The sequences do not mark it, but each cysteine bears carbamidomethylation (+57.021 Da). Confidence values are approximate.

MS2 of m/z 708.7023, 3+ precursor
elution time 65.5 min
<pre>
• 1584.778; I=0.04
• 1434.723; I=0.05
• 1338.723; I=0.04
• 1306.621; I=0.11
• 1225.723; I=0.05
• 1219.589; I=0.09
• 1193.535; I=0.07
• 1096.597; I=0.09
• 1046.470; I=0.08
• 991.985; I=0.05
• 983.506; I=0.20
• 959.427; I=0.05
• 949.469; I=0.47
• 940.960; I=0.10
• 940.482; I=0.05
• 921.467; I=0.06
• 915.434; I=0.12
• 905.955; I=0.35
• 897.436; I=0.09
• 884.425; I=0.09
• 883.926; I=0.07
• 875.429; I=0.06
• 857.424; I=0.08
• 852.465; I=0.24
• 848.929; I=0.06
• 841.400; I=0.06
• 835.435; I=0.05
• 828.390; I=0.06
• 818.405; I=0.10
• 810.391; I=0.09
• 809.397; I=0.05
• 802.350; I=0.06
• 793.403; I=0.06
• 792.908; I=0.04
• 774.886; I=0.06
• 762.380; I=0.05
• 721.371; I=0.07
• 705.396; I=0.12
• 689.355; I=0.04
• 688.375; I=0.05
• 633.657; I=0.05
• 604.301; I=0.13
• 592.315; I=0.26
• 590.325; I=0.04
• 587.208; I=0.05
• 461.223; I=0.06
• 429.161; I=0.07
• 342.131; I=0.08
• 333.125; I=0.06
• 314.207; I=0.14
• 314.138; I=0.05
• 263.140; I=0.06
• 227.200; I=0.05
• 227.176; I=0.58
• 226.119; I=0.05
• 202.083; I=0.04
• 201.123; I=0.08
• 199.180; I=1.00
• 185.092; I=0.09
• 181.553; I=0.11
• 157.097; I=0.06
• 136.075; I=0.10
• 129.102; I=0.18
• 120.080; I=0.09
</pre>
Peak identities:
263.14,y2 +ML
592.32,y5 +KSN
705.40,y6 +L
852.47,y7 +F
983.51,y8 +M
1096.60,y9 +L
1338.72,y11 +NK
1584.78,y13 +DM
792.91,y13++
857.42,y14++ +E
905.96,y15++ +P
604.30,y15+++
949.47,y16++ +S
227.18,b2 +LL
314.21,b3 +S
688.38,y6-NH3
835.44,y7-NH3
897.44,y15-NH3++
940.96,y16-NH3++
199.18,a2
157.10,internal-SP-CO
185.09,internal-SP
201.12,internal-LS
202.08,internal-SN
333.13,internal-SNM
342.13,internal-PED
429.16,internal-SPED
120.08,immonium F
793.40,y13++ M+1
Peptide candidates:
1. LLSPEDMNKLMFLKSNML (prob. 0.99)
Calculated mass: 2123.0829 Da | Precursor mass error: +1.0 ppm | Intensity explained: 66% | Bonds covered: 11 of 17 | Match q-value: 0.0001 | Source protein: Zinc finger protein 618 (ZNF618, Q5T7W0) | Protein positions: 937-954 | Species: Homo sapiens

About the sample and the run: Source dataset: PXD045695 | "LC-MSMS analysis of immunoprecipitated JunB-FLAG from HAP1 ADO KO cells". Source organism: Homo sapiens. Conditions of this sample: strain: HAP1; material: cells; genotype: ADO knockout, transfected with JUNB-FLAG plasmid; health: chronic myelogenous leukemia derived cell line; treatment: non-targeting control siRNA; dose: 25 nM siRNA; medium: IMDM; extract: JUNB-FLAG immunoprecipitation (Flag-Trap), Arg-C digest. Note that the data were acquired on Orbitrap Eclipse with HCD fragmentation.